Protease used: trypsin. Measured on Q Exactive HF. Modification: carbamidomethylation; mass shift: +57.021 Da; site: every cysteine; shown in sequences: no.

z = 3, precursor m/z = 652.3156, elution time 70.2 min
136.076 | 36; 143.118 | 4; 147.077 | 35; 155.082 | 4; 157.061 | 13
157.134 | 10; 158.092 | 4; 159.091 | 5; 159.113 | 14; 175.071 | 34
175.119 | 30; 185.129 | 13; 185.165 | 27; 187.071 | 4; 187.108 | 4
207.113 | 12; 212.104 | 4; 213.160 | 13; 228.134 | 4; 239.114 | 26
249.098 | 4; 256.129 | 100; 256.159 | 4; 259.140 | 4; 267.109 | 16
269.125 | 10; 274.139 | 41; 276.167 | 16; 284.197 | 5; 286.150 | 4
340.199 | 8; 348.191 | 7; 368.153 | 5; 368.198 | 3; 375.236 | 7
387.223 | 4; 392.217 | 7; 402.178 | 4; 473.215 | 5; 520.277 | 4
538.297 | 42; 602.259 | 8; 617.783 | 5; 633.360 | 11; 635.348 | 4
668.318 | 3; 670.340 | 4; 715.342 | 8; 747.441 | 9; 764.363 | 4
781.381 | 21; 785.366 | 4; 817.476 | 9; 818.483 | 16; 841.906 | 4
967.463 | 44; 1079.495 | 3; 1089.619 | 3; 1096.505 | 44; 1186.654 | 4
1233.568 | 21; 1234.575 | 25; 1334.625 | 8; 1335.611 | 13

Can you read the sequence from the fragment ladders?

The precursor is at m/z 652.3156, its charge is 3+, and its neutral mass is 1953.925 Da.

y series, read from the C-terminus, beginning at water plus a proton (19.018):
y1 175.119: +156.101 = R
y2 276.167: +101.048 = T
y3 375.236: +99.069 = V
y4 538.297: +163.061 = Y
y6 781.381: +243.084 = tentatively D + Q, or E + N, or G + W, order unknown
y7 967.463: +186.082 = W
y8 1096.505: +129.042 = E
y9 1233.568: +137.063 = H
y10 1334.625: +101.057 = T
End of the y ladder to MH+: 620.31 = a gap that this step does not resolve

b ions read from the N-terminal end; the starting point is a proton (1.007):
b2 175.071: +174.064 = maybe S + S
b3 274.139: +99.068 = V
b4 387.223: +113.084 = L/I

b 387.223 plus y 1334.625 differs from the neutral mass plus two protons by 234.09 = tentatively A + Y, or F + S, order unknown

Reading, N- to C-terminus: [gap 174.064]VL[gap 234.09]THEW[gap 243.084]YVTR (unresolved stretches are given as masses). Each L may be isoleucine.

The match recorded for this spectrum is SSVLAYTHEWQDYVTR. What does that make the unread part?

SS accounts for the 174.064 gap (calc. 174.064).
AY accounts for the 234.09 gap (calc. 234.100).
QD accounts for the 243.084 gap (calc. 243.086).
Whole peptide: calculated 1953.922 Da, measured 1953.925.

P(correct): 99%
Peaks accounted for: y1 at 175.119, y2 at 276.167, y3 at 375.236, y4 at 538.297, y6 at 781.381, y7 at 967.463, y8 at 1096.505, y9 at 1233.568, y10 at 1334.625, b2 at 175.071, b3 at 274.139, b4 at 387.223, y1-NH3 at 158.092, y2-NH3 at 259.140, y6-NH3 at 764.363, b2-H2O at 157.061, b3-H2O at 256.129, a2 at 147.077, internal-LA-CO at 157.134, internal-SV-CO at 159.113, internal-LA at 185.129, internal-VL-CO at 185.165, internal-SV at 187.108, internal-VL at 213.160, internal-TH at 239.114, internal-HE-H2O at 249.098, internal-HE at 267.109, internal-VLA at 284.197, internal-LAY at 348.191, internal-YTH at 402.178, internal-AYTH at 473.215, imm. Y at 136.076, imm. W at 159.091, y9 M+1 at 1234.575